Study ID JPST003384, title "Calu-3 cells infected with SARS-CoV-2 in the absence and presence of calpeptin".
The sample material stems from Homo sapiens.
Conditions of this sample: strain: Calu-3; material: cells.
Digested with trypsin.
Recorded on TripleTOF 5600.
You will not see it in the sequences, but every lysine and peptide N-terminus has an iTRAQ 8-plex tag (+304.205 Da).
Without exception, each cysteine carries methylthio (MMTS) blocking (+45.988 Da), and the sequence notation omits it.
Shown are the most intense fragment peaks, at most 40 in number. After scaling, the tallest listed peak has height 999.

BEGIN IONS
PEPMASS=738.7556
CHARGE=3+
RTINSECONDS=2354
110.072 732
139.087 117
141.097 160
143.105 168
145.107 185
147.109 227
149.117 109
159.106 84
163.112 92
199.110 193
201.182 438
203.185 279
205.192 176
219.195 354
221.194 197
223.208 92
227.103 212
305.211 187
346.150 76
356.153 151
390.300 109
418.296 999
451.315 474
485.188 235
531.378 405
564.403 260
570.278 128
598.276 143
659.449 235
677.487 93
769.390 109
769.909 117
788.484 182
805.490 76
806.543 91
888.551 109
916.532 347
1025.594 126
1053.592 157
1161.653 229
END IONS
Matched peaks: y1 +K at 451.32, y2 +I at 564.40, y3 +L at 677.49, y4 +E at 806.54, y7 +PEE at 1161.65, b1 +L at 418.30, b2 +I at 531.38, b3 +Q at 659.45, b4 +E at 788.48, b5 +Q at 916.53, b6 +H at 1053.59, b10^2 at 769.39, y10-NH3^2 at 769.91, a1 at 390.30, int. PE at 227.10, int. PEEE at 485.19, H immonium at 110.07, whole tag at 305.21
Ranking:
1) LIQEQHPEEELIK - firm
Theoretical neutral mass: 2213.2517 Da
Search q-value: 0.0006
Order taken from the database: P7-E9